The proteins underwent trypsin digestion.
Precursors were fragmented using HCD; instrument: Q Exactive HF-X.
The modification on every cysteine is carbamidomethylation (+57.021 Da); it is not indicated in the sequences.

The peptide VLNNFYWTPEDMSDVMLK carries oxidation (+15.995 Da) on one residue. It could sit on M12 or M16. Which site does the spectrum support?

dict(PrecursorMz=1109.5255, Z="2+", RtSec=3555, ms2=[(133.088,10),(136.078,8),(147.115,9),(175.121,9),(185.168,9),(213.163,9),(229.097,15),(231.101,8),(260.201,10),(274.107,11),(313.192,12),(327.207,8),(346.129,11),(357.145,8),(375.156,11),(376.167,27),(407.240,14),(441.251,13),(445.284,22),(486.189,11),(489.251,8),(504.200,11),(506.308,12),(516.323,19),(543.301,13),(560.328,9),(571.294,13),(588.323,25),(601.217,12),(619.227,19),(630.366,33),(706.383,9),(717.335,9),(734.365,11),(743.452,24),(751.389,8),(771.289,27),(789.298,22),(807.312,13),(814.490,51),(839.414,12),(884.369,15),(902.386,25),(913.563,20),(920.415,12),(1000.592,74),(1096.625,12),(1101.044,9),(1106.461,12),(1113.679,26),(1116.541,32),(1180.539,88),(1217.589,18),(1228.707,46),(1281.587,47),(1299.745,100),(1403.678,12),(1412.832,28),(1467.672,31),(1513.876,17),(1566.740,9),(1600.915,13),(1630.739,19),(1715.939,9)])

The site is M16, that is, VLNNFYWTPEDMSDVM[+15.9949]LK. Take y3 at 407.240 and y4 at 506.308: this evidence fits M16 and not M12.

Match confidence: 99%
Labelled peaks: 136.078 imm(Y), 147.115 y1, 185.168 a2, 213.163 b2, 260.201 y2, 327.207 b3, 376.167 int(NNF), 407.240 y3, 441.251 b4, 489.251 int(LNNF), 506.308 y4, 560.328 a5, 571.294 b5-NH3, 588.323 b5, 734.365 b6-NH3, 751.389 b6, 839.414 y7, 1116.541 y10-CH4SO, 1180.539 y10, 1217.589 y11-CH4SO, 1281.587 y11, 1403.678 y12-CH4SO, 1467.672 y12, 1566.740 y13-CH4SO, 1630.739 y13
Another precursor seems to contribute: SGETEDSTIADISVALNAGQIK (2+, m/z 1110.08): 274.107 b3, 375.156 b4, 445.284 y4, 504.200 b5, 516.323 y5, 619.227 b6, 630.366 y6, 743.452 y7, 807.312 b8, 814.490 y8, 913.563 y9, 1000.592 y10, 1106.461 b11, 1113.679 y11, 1228.707 y12, 1299.745 y13, 1412.832 y14, 1513.876 y15, 1600.915 y16, 1715.939 y17